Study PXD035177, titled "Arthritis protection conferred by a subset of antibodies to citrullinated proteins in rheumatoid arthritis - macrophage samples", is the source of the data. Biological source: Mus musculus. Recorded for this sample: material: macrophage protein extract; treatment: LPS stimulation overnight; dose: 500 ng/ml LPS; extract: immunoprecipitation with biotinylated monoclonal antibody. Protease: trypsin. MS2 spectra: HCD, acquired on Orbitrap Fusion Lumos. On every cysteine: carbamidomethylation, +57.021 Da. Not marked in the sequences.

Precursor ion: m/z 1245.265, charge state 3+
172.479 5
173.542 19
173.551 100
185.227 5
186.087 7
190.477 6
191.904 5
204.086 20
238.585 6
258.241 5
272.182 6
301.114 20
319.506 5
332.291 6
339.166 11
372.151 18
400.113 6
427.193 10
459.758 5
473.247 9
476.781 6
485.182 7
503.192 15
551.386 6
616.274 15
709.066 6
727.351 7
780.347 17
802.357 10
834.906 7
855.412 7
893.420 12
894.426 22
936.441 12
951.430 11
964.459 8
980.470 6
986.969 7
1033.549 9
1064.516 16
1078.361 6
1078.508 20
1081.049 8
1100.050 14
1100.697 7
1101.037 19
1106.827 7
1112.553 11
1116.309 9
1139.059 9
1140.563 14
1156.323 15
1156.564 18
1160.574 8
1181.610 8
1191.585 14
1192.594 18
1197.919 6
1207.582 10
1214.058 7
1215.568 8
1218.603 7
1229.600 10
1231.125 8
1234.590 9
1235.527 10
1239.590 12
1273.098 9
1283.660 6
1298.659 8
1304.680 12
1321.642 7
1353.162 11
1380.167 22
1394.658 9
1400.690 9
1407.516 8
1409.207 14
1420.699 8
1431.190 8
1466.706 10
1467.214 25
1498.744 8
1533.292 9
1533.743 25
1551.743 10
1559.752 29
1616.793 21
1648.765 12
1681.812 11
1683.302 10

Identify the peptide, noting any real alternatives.
DGQAMLWDLNEGKHLYTLDGGDIINALCFSPNR
Conf.: 0.99
Competing matches: none found

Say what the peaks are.
b3 at 301.114, b4 at 372.151, y4 at 473.247, b5-H2O at 485.182, b5 at 503.192, b6 at 616.274, y6 at 780.347, b7 at 802.357, y7 at 893.420, b16++ at 936.441, y8 at 964.459, b17++ at 986.969, y9 at 1078.508, b19++ at 1101.037, y10 at 1191.585, y10 isotope at 1192.594, b22++ at 1215.568, y22++ at 1231.125, p-NH3+++ at 1239.590, y11 at 1304.680, y25-NH3++ at 1400.690, y25++ at 1409.207, y26++ at 1466.706, y26++ isotope at 1467.214, y14 at 1533.743, y27++ at 1559.752, y15 at 1648.765, y29++ at 1681.812